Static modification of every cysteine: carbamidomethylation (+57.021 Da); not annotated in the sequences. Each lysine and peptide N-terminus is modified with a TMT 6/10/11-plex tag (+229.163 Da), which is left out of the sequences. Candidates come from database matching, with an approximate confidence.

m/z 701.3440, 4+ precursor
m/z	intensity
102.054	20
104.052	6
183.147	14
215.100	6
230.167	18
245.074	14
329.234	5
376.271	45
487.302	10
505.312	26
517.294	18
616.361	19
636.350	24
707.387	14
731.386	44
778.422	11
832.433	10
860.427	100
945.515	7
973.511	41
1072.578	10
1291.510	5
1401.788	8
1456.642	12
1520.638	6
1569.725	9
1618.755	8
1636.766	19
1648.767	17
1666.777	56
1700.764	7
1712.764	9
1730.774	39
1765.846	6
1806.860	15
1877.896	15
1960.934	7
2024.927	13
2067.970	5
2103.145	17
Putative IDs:
1) VGMVDEIVPLGEASAAAM(ox)AAMEK with a calcium ion in place of two protons (+37.947 Da); the site is not settled, 85%
2) none of these, 15%
Organism: Nematostella vectensis | Observed mass: 2801.347 Da
Explained peaks: 102.054 -> imm(E), 104.052 -> imm(M), 215.100 -> internal VD, 230.167 -> tag ion, 245.074 -> internal DE, 329.234 -> b1, 376.271 -> y1, 487.302 -> y2-H2O, 505.312 -> y2, 517.294 -> b3, 616.361 -> b4, 636.350 -> y3, 707.387 -> y4, 731.386 -> b5, 778.422 -> y5, 832.433 -> a6, 860.427 -> b6, 945.515 -> a7, 973.511 -> b7, 1072.578 -> b8, 1456.642 -> y13-CH4SO, 1520.638 -> y13, 1569.725 -> y14-CH4SO, 1666.777 -> y15-CH4SO, 1712.764 -> y15-H2O, 1730.774 -> y15, 1765.846 -> y16-CH4SO, 1806.860 -> b16, 1877.896 -> b17, 1960.934 -> b18-CH4SO, 2024.927 -> b18

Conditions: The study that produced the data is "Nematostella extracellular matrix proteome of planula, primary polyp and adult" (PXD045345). Sample organism: Nematostella vectensis. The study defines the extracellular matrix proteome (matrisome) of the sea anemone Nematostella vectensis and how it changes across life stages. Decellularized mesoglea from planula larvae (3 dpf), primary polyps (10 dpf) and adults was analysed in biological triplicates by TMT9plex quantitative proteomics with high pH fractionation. Experimental condition: material: decellularized mesoglea (extracellular matrix). Peptides were generated by digestion with trypsin. What were the spectra measured on? Q Exactive.